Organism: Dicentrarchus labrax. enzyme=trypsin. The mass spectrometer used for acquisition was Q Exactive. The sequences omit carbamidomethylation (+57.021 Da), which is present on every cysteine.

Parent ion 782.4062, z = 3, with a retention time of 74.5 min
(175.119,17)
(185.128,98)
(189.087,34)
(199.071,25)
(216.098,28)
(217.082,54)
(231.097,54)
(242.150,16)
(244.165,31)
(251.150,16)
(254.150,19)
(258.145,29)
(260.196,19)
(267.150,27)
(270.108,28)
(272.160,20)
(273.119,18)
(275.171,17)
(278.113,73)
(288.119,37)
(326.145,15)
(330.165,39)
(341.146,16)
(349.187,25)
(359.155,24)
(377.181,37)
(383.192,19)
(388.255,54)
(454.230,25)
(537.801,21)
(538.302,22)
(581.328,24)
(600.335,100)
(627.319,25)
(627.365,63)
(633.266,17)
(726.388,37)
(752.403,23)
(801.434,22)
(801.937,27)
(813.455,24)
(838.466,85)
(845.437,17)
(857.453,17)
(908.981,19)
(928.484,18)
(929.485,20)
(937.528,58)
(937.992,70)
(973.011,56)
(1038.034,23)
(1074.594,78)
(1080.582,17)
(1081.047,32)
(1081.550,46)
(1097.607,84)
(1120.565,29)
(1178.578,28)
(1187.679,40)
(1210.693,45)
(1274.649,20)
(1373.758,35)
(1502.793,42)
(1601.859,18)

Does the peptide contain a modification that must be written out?
No.

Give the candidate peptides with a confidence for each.
* LASEAGSQVEYLGANRVPDLQK, probability 0.99

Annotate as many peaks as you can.
275.171 y2 | 388.255 y3 | 600.335 y5 | 1097.607 y10 | 1210.693 y11 | 1373.758 y12 | 1502.793 y13 | 1601.859 y14 | 801.434 y14++ | 908.981 y16++ | 973.011 y18++ | 1081.047 y20++ | 185.128 b2 | 272.160 b3 | 258.145 y2-NH3 | 1080.582 y10-NH3 | 928.484 y17-H2O++ | 254.150 b3-H2O | 383.192 b4-H2O | 454.230 b5-H2O | 244.165 a3 | 216.098 int(AGS) | 242.150 int(LGA) | 270.108 int(ASE-H2O) | 273.119 int(GSQ) | 288.119 int(ASE) | 359.155 int(ASEA) | 801.937 y14++ iso1 | 1081.550 y20++ iso1
Likely interfering peptide: GGYVLHVGTVYGTLK (2+), giving 260.196 y2 | 278.113 b3 | 377.181 b4 | 581.328 y5 | 726.388 b7 | 838.466 y8 | 1074.594 y10 | 1187.679 y11